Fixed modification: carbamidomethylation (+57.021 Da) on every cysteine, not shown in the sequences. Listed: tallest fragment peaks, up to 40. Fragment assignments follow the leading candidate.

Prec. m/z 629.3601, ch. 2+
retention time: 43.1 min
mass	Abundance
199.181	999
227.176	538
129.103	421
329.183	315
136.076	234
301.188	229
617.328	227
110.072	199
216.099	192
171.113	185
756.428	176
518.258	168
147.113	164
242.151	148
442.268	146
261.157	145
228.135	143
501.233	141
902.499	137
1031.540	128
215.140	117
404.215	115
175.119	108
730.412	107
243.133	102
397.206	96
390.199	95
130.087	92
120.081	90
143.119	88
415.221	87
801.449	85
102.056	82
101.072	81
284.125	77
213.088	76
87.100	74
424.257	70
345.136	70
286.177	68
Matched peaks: 147.113 = y1, 261.157 = y2, 390.199 = y3, 518.258 = y4, 617.328 = y5, 730.412 = y6, 801.449 = y7, 902.499 = y8, 1031.540 = y9, 227.176 = b2, 129.103 = y1-H2O, 130.087 = y1-NH3, 501.233 = y4-NH3, 199.181 = a2, 215.140 = int(LE-CO), 228.135 = int(VQ), 243.133 = int(LE), 286.177 = int(TAI), 415.221 = int(LETA), 101.072 = Imm-Q, 102.056 = Imm-E
Proposed sequence: ILETAIVQENK
Probability: 99%
Lower-ranked matches: none in contention
Modified residues: none; Molecular formula: C55H96N14O19; Calculated monoisotopic mass: 1256.6976 Da; Error: +6.4 ppm; Backbone bonds with an ion: 9 of 10; From protein: Rubrerythrin diiron-binding domain-containing protein (KsCSTR_03200, Q1PY01); Location: 12-22; Measured neutral mass: 1256.706 Da; Order not shown by the fragments: none

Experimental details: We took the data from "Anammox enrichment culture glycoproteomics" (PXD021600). The study covers Candidatus Kuenenia stuttgartensis and Candidatus Brocadia sapporoensis. Sample conditions: material: enrichment culture biomass. Protease: trypsin. Fragment spectra were generated by HCD and measured on Q Exactive.